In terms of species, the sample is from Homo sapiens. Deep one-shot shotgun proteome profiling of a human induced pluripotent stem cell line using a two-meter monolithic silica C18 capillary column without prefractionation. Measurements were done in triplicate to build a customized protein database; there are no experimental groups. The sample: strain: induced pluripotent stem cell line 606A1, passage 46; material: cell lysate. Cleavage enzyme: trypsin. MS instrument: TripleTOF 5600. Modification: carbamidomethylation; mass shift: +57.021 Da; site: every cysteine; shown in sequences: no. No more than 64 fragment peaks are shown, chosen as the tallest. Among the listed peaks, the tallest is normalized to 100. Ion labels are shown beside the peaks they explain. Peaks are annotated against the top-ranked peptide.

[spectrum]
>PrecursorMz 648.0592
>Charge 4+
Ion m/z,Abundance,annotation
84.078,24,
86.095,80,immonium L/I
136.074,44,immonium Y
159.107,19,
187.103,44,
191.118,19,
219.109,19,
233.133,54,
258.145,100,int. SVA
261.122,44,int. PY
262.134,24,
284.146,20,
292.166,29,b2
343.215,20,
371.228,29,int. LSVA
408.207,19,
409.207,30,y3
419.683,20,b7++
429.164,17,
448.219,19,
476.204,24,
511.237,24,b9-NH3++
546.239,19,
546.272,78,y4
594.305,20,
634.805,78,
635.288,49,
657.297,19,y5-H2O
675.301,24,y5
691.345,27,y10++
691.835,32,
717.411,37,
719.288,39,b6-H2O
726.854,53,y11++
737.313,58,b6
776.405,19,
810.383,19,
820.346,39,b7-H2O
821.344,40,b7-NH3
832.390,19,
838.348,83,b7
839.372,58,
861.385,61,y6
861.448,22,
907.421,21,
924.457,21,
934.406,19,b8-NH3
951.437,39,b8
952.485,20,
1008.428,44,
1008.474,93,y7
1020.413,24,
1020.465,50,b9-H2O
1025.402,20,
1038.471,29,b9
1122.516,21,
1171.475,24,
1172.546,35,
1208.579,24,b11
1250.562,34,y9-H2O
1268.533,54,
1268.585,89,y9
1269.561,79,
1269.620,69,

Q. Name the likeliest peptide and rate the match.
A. KYSNEDTLSVALPYFWEHFDK
How sure: 99%

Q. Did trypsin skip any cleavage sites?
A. n = 1; after K1.

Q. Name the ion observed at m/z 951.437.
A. m/z: 951.437 | Ion: b8 | Description: the first 8 residues (KYSNEDTL), charge 1+

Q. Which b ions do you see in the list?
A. b2, b6, b7, b8, b9 and b11.